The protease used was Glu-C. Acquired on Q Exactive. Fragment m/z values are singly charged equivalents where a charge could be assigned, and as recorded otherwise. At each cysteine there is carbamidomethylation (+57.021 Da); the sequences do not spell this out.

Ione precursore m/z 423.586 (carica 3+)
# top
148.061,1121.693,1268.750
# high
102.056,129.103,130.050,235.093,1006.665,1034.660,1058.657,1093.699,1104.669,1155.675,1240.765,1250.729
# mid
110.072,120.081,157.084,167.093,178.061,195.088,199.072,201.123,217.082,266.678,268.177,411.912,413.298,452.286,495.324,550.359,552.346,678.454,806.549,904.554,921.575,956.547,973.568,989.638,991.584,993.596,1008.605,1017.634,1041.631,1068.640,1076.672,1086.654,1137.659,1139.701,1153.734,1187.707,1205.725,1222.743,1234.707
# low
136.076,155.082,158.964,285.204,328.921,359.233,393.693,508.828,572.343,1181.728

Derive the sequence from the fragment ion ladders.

The precursor ion at m/z 423.586 carries charge 3+, so its neutral mass is 1267.736 Da.

b ions in order from the N-terminus, measured from a proton (1.007):
b2 285.204: +284.197 = a gap that may be K + R (this step gives no order)
b3 413.298: +128.094 = K
b4 550.359: +137.061 = H
b5 678.454: +128.095 = K
b6 806.549: +128.095 = K
b7 921.575: +115.026 = D
b8 1034.660: +113.085 = L/I
b9 1121.693: +87.033 = S
What remains between the final b ion and the whole peptide (MH+, less water)? 129.04 = E

What the steps support is [gap 284.197]KHKKDLSE; they leave the rest open. I and L are not distinguished.

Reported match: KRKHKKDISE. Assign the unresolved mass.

284.197 Da is KR, whose residues add up to 284.196.
Calculated mass 1267.736 Da; observed 1267.736 Da.

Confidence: confident
Peak identities: y1+ 148.06 | y2+ 235.09 | b2+ 285.20 | b3+ 413.30 | b4+ 550.36 | b5+ 678.45 | b6+ 806.55 | b7+ 921.58 | b8+ 1034.66 | b9+ 1121.69 | y1-H2O+ 130.05 | y2-H2O+ 217.08 | b2-NH3+ 268.18 | b4-H2O++ 266.68 | b7-NH3+ 904.55 | b7-H2O++ 452.29 | b8-NH3+ 1017.63 | b8-H2O++ 508.83 | b9-NH3+ 1104.67 | b9-H2O++ 552.35 | a8+ 1006.67 | a9+ 1093.70 | prec+ 1268.75 | internal-IS 201.12 | immonium E 102.06 | immonium H 110.07